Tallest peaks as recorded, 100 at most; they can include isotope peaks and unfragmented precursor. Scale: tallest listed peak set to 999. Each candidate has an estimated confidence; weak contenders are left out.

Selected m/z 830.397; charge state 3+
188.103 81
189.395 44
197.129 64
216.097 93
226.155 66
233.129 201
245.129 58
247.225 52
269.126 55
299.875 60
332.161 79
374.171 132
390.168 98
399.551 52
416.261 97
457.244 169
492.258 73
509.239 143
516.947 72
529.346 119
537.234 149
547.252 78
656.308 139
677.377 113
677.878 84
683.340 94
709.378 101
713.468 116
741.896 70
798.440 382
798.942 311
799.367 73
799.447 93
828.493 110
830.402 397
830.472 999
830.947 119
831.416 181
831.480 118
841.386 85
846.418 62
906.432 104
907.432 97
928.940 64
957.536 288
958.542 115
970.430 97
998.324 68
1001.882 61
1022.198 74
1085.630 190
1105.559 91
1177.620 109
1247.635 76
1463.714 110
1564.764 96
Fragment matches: y14-CH4SO (1463.714) | y8-CH4SO (906.432) | y8-CH4SO M+1 (907.432) | y8 (970.430) | y15-CH4SO (1564.764) | b2 (216.097) | y10-CH4SO (1105.559) | y7 (841.386) | a2 (188.103) | b5 (547.252) | y12-CH4SO (1247.635) | y4 (492.258)
Best match: NTPYASQVTSEAAAKEAYDLGM(ox)R
Confidence in the match: about even
Precursor neutral mass: 2488.169 Da

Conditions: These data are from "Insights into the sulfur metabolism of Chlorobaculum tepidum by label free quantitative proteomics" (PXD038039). Sampled organism(s): Chlorobaculum tepidum TLS. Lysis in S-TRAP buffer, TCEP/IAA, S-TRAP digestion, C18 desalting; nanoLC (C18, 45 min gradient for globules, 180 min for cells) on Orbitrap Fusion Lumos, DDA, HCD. Recorded for this sample: material: whole cell lysate; time: 40 hours post incubation. Proteolytic enzyme: trypsin. Peptide fragmentation: HCD.